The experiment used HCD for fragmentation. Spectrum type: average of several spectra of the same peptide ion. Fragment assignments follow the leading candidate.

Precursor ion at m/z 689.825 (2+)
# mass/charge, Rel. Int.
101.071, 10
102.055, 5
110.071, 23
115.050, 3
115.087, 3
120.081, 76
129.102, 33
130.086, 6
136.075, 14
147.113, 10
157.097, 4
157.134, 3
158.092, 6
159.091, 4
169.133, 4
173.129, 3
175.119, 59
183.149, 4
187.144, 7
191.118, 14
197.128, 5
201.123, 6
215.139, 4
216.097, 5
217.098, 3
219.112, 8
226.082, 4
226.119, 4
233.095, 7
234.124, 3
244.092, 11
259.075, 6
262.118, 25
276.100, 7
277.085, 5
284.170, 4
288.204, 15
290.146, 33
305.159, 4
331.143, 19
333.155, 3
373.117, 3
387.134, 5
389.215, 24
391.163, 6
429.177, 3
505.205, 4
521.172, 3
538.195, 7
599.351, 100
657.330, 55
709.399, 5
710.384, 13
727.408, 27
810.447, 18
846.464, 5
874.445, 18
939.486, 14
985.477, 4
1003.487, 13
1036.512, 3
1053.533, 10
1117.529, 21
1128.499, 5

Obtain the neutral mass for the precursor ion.
1377.635 Da = 2 × (m/z − 1.00728).

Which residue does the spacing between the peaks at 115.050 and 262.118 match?
It works out to 147.068, which fits phenylalanine (F) (residue mass 147.068).

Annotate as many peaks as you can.
175.119 y1 +R | 290.146 y2 +D | 389.215 y3 +V | 599.351 y5 +PI | 727.408 y6 +Q | 874.445 y7 +M[+15.9949] | 1003.487 y8 +E | 1117.529 y9 +N | 115.050 b1 +[+43.0058]-A | 262.118 b2 +F | 505.205 b4 +NE | 158.092 y1-NH3 | 709.399 y6-H2O | 710.384 y6-NH3 | 810.447 y7-CH4SO | 939.486 y8-CH4SO | 985.477 y8-H2O | 1053.533 y9-CH4SO | 234.124 a2 | 216.097 int NE-CO | 226.082 int NE-H2O | 226.119 int QP | 244.092 int NE | 259.075 int EM[+15.9949]-H2O | 276.100 int M[+15.9949]Q | 277.085 int EM[+15.9949] | 391.163 int FNE | 538.195 int FNEM[+15.9949] | 101.071 imm Q | 102.055 imm E | 120.081 imm F

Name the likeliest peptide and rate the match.
[+43.0058]-AFNEM[+15.9949]QPIVDR
Confidence: 99%

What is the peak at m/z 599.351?
Ion y5 is the peak at m/z 599.351: the last 5 residues (PIVDR), charge 1+.

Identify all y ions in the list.
y1, y2, y3, y5, y6, y7, y8 and y9.